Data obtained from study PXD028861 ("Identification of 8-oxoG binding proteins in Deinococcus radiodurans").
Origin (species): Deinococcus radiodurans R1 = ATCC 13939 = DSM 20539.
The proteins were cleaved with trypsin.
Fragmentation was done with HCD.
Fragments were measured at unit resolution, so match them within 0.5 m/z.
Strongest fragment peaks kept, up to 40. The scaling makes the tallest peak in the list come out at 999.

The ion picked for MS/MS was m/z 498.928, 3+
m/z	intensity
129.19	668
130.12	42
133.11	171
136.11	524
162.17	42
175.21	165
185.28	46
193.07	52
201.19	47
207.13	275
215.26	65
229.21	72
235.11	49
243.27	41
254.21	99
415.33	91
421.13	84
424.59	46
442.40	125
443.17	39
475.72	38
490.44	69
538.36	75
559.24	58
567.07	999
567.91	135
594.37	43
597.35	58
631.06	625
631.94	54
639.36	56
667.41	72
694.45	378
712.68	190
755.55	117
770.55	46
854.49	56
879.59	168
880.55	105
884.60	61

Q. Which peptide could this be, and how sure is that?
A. AYKPRPDETYVR
Estimated confidence: confident

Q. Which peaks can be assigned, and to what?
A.
mz,ion
175.21,y1
538.36,y4
667.41,y5
879.59,y7
567.07,y9 2+
631.06,y10 2+
421.13,y10 3+
712.68,y11 2+
235.11,b2
442.40,b4-H2O
207.13,a2
136.11,Y immonium
880.55,y7 iso1

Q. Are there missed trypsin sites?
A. Missed sites: 0.

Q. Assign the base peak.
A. m/z 567.07 is labelled y9 2+, which refers to the last 9 residues (PRPDETYVR), charge 2+.

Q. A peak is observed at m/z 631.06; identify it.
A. m/z 631.06, ion y10 2+, the last 10 residues (KPRPDETYVR), charge 2+.

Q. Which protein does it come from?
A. Uncharacterized protein (DR_1135, Q9RV94), residues 159 to 170.